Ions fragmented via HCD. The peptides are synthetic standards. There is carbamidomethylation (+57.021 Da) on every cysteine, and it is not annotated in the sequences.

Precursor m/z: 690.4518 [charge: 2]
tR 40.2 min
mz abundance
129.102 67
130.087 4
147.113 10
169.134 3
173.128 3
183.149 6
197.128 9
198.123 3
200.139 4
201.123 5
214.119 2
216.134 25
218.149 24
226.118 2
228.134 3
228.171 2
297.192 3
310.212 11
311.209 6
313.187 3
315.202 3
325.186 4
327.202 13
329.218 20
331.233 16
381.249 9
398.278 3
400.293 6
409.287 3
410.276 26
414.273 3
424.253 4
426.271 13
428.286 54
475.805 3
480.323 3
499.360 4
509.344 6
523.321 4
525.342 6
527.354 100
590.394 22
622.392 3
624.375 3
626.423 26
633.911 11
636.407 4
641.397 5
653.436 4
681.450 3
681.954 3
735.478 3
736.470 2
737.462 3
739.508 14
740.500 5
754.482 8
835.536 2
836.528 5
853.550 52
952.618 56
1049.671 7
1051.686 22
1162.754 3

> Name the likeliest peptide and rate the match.
LSKVVNIVPVIAK [99%]

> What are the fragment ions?
147.11 = y1+, 218.15 = y2+, 331.23 = y3+, 626.42 = y6+, 739.51 = y7+, 952.62 = y9+, 1051.69 = y10+, 590.39 = y11++, 633.91 = y12++, 201.12 = b2+, 329.22 = b3+, 428.29 = b4+, 527.35 = b5+, 641.40 = b6+, 754.48 = b7+, 853.55 = b8+, 475.81 = b9++, 1049.67 = b10+, 525.34 = b10++, 1162.75 = b11+, 129.10 = y1-H2O+, 130.09 = y1-NH3+, 200.14 = y2-H2O+, 311.21 = b3-H2O+, 410.28 = b4-H2O+, 509.34 = b5-H2O+, 624.38 = b6-NH3+, 736.47 = b7-H2O+, 737.46 = b7-NH3+, 835.54 = b8-H2O+, 836.53 = b8-NH3+, 173.13 = a2+, 400.29 = a4+, 499.36 = a5+, 681.45 = parent-H2O++, 169.13 = int(VP-CO), 197.13 = int(VP), 198.12 = int(SK-H2O), 214.12 = int(VN), 216.13 = int(SK), 228.13 = int(NI), 228.17 = int(KV), 297.19 = int(SKV-H2O), 310.21 = int(IVP), 313.19 = int(VVN), 315.20 = int(SKV), 327.20 = int(VNI), 381.25 = int(PVIA), 414.27 = int(SKVV), 424.25 = int(NIVP), 426.27 = int(VVNI), 681.95 = parent-H2O++ 13C

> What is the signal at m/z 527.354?
m/z 527.354 corresponds to b5+, i.e. the first 5 residues (LSKVV), charge 1+.

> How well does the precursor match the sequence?
We calculate m/z 690.4529, so the error is -1.5 ppm.

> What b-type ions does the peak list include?
b2, b3, b4, b5, b6, b7, b8, b9, b10 and b11.